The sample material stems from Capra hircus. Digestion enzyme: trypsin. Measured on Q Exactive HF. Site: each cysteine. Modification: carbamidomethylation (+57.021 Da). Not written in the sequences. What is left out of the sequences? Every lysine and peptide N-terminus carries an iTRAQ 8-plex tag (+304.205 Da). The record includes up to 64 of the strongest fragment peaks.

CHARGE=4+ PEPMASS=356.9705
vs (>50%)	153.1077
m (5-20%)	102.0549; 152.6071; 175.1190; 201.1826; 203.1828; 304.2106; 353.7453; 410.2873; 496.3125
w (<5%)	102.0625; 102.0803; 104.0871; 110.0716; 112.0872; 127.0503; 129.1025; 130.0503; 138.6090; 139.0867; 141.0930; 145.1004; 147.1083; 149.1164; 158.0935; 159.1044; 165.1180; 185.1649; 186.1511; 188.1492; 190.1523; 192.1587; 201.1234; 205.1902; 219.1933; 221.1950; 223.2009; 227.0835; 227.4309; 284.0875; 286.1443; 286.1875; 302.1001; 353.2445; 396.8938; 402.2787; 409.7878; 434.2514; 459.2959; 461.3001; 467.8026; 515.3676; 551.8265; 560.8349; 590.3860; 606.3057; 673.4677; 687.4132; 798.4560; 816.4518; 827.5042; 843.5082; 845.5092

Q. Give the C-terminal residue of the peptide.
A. R, that is, arginine.

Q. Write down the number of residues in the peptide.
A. 7 residues.

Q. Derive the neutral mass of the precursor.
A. That works out to 1423.853 Da: (m/z − 1.00728) × 4.

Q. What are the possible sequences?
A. EGDIVKR, 0.99

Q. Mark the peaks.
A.
- 102.0549: imm E
- 175.1190: y1
- 410.2873: y4++
- 353.7453: y3++
- 496.3125: y6++
- 304.2106: y2++
- 467.8026: y5++
- 434.2514: b1
- 158.0935: y1-NH3
- 590.3860: y2-NH3
- 112.0872: imm R-NH3
- 606.3057: b3
- 459.2959: y5-NH3++

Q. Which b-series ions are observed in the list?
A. b1 and b3.

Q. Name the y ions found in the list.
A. y1, y2, y3, y4, y5 and y6.